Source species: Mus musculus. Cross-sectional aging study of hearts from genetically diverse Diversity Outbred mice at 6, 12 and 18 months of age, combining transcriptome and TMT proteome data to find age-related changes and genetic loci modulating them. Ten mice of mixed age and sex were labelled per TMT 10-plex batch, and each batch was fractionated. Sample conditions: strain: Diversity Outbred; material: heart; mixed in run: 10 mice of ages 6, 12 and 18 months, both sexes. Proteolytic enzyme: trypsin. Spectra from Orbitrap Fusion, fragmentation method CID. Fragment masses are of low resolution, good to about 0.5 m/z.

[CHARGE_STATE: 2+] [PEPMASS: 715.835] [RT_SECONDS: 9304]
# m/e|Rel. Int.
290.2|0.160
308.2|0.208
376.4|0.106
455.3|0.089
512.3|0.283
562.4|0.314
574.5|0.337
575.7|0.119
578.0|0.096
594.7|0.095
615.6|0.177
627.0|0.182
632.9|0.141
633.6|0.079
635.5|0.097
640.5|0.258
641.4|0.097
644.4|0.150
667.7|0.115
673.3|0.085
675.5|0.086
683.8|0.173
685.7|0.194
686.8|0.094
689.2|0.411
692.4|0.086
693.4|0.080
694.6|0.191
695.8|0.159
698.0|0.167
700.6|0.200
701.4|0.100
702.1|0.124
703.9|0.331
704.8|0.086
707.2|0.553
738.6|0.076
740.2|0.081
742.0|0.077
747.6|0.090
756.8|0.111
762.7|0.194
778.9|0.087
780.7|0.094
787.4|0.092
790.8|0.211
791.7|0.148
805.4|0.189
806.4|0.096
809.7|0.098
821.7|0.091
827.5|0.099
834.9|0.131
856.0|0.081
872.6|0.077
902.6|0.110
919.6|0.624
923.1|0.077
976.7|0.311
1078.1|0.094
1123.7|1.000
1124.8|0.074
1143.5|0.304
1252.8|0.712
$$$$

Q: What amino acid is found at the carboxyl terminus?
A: Cysteine (C).

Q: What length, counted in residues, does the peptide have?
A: A total of 9 residues.

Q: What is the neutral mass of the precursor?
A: Mass (neutral) 1429.655 Da, computed as (m/z − 1.00728) × 2.

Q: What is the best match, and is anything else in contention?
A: {"(+229.16)-LWDFQGFEC(+57.02)": "99%"}

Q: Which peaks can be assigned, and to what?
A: y2+ 308.2, y3+ 455.3, y4+ 512.3, y5+ 640.5, y6+ 787.4, b3+ 644.4, b5+ 919.6, b6+ 976.7, b7+ 1123.7, b8+ 1252.8, y2-H2O+ 290.2, b5-NH3+ or y7+ 902.6, precursor-H2O++ 707.2, y5+ M+1 641.4, b7+ M+1 1124.8